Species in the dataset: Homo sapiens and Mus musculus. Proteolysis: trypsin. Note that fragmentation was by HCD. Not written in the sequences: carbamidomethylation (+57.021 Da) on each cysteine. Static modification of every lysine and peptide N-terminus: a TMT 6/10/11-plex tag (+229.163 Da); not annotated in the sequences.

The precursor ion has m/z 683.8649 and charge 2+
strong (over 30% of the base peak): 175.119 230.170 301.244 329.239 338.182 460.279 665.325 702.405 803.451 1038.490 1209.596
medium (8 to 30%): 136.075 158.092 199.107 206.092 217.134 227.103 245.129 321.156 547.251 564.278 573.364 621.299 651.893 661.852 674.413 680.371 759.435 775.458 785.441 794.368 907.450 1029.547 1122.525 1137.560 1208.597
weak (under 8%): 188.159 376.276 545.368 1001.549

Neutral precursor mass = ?
1365.715 Da; that is (m/z − 1.00728) times 2.

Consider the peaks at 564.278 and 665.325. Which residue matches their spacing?
The gap equals 101.047 and corresponds to threonine (T), which has a residue mass of 101.048.

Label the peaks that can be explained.
175.119 y1; 338.182 y2; 564.278 y4; 665.325 y5; 794.368 y6; 907.450 y7; 1038.490 y8; 329.239 b1; 460.279 b2; 573.364 b3; 702.405 b4; 803.451 b5; 1029.547 b7; 158.092 y1-NH3; 321.156 y2-NH3; 547.251 y4-NH3; 785.441 b5-H2O; 301.244 a1; 545.368 a3; 674.413 a4; 775.458 a5; 1001.549 a7; 199.107 int TP; 227.103 int PE; 136.075 Y immonium; 230.170 intact tag

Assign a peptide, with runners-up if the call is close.
VMLETPEYR
Confidence: confident
Next best: none

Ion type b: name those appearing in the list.
b1, b2, b3, b4, b5 and b7.

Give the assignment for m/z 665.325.
That peak, m/z 665.325, is y5: the last 5 residues (TPEYR), charge 1+.